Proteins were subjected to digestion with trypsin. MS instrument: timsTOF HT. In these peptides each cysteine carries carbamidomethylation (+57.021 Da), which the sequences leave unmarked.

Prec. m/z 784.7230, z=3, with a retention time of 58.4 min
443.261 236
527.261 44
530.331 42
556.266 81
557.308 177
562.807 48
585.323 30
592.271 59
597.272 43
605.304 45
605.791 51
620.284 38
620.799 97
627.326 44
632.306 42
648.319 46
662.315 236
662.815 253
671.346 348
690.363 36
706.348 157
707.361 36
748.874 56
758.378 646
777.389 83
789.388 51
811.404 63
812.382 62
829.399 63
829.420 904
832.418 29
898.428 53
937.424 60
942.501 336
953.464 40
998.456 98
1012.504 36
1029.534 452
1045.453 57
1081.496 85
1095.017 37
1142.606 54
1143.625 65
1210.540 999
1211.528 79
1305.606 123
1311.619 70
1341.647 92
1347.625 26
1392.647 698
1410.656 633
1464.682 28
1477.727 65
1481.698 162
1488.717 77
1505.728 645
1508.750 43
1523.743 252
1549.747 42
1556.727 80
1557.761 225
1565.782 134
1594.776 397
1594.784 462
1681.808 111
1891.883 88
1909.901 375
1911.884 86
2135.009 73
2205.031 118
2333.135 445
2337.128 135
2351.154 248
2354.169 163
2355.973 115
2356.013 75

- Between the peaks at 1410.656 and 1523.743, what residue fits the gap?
  The interval measures 113.087 and matches leucine or isoleucine (L/I), residue mass 113.084.

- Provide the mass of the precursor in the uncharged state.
  Taking the proton mass 1.00728 off the m/z and then multiplying by 3 gives 2351.147 Da.

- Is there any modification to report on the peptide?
  No modification to report.

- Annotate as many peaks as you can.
  443.261	y4
557.308	y5
562.807	y11-H2O^2
605.304	b5
627.326	y12-H2O^2
662.315	b11^2
662.815	b11^2 isotope
671.346	y6
706.348	b6
758.378	y7
811.404	y8-H2O
829.420	y8
898.428	b16^2
942.501	y9
1012.504	y10-NH3
1029.534	y10
1081.496	b9
1095.017	b20-NH3^2
1210.540	b10
1305.606	b11-H2O
1392.647	b12-H2O
1410.656	b12
1505.728	b13-H2O
1523.743	b13
1549.747	y14
1594.776	b14
1681.808	b15
1891.883	b17-H2O
1909.901	b17
2135.009	b19

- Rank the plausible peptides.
  1) LRDGYTPDYEISLASNNPQAK (prob. 99%)

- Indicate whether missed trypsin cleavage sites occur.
  The missed-cleavage count is 1, with no cut after R2.

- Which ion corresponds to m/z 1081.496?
  m/z 1081.496: b9, the first 9 residues (LRDGYTPDY), charge 1+.

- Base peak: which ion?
  m/z 1210.540 represents b10, namely the first 10 residues (LRDGYTPDYE), charge 1+.

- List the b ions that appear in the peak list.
  b5, b6, b9, b10, b11, b12, b13, b14, b15, b16, b17 and b19.